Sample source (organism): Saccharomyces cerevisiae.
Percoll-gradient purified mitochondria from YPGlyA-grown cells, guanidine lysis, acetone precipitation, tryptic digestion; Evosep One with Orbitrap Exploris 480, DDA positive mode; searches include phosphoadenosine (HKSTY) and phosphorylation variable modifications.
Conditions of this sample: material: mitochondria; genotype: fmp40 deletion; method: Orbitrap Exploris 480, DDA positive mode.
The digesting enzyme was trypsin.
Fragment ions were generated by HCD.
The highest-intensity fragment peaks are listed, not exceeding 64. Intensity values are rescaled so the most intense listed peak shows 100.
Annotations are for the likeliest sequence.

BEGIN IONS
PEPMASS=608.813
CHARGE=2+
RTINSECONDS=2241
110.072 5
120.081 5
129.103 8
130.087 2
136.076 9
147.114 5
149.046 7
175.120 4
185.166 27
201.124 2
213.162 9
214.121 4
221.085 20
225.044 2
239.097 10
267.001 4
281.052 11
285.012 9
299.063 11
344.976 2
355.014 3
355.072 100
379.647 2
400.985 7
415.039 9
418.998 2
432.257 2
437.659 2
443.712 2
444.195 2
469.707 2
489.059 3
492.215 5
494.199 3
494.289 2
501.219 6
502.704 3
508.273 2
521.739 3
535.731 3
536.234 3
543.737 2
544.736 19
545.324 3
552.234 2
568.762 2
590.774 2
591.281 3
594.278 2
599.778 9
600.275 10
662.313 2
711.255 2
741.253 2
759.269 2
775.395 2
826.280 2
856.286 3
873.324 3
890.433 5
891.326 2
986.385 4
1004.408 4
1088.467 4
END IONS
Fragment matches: 175.120 -> y1 +R, 432.257 -> y4 +SVA, 662.313 -> y6 +DN(+0.98), 775.395 -> y7 +L, 890.433 -> y8 +D, 214.121 -> b3 +GGV
Suggested sequence: GGVIDLDN(+0.98)SVAR
Probability correct: 65%
Measured neutral mass: 1215.611 Da